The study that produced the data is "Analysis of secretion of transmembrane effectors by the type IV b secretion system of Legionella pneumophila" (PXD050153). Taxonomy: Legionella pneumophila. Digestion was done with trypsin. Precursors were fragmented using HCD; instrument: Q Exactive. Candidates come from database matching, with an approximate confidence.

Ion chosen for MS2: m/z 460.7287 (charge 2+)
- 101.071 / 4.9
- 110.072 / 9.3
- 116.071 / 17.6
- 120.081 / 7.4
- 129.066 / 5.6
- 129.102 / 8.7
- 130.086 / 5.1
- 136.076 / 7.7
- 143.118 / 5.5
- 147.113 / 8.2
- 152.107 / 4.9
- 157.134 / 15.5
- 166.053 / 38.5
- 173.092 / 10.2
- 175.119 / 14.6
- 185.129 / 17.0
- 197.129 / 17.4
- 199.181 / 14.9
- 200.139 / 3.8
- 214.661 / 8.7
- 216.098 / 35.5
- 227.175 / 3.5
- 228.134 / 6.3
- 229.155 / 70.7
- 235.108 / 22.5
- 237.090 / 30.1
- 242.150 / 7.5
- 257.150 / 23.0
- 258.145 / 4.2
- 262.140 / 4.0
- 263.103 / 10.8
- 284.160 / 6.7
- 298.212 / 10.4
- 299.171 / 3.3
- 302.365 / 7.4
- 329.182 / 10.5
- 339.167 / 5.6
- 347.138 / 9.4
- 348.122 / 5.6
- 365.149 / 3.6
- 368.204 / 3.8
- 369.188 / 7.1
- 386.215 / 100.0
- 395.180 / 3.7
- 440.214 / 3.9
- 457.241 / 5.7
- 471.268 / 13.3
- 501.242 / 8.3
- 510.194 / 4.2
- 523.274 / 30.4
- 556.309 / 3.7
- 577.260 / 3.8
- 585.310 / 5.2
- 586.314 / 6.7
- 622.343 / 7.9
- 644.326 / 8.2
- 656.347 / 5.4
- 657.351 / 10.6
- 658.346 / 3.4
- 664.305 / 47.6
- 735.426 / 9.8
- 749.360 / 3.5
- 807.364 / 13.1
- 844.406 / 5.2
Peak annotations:
166.05,y1
237.09,y2
365.15,y3
216.10,b2
329.18,b3
457.24,b4
556.31,b5
173.09,y2-CH4SO
347.14,y3-H2O
348.12,y3-NH3
440.21,b4-NH3
101.07,Q immonium
Matches: {"TNIQVQAM(ox)": "confident"}
Modified residues: oxidation on M8; Chemical formula: C37H65N11O14S; Monoisotopic mass: 919.4433 Da; Mass error: -0.5 ppm; Cleavages seen: 6 of 7; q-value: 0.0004; Protein match: Efflux transporter outer membrane subunit (lprN, Q8RNR2); Protein positions: 193-200; Species: Legionella pneumophila; Cleavage: one end was not made by the enzyme; Order taken from the database: T1-N2